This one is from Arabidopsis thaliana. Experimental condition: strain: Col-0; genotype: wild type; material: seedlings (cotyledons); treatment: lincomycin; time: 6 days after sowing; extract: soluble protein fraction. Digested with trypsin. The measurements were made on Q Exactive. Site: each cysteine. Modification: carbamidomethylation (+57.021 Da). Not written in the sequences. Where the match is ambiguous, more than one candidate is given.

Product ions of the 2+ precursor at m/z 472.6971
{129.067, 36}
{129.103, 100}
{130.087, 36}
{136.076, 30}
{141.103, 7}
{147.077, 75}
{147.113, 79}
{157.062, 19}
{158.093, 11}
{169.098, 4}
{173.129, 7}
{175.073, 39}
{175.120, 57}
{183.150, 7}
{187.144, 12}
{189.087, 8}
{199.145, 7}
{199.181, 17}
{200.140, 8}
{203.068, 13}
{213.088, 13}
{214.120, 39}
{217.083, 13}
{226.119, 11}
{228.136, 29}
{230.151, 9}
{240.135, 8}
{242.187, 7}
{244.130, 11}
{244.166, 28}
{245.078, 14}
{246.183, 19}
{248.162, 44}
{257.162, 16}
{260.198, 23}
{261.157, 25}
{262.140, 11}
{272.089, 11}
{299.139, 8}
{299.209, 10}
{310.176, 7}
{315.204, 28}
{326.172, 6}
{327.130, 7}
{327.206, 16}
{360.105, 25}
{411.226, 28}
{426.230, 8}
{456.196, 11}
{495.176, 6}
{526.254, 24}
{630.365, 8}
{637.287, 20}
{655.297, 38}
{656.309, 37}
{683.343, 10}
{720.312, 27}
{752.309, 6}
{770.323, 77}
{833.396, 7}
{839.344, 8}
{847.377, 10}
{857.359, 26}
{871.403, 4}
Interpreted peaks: y1-18 129.103; y1-17 130.087; Y immonium 136.076; a2 147.077; y1 147.113; b2-18 157.062; b2 175.073; int SD 203.068; int DE-28 217.083; y2-18 230.151; int DE 245.078; y2 248.162; b3-18 272.089; int DED 360.105; y3 411.226; y4 526.254; y5-18 637.287; y5 655.297; y6-18 752.309; y6 770.323; y7-18 839.344; y7 857.359
Best hit: SSDEDYTK (very high)
Molecular formula: C38H57N9O19
Calculated mass: 943.3771 Da
Mass error: +2.7 ppm
Matched intensity: 54%
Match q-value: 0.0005
Measured neutral mass: 943.380 Da
Residues whose order the peaks leave open: none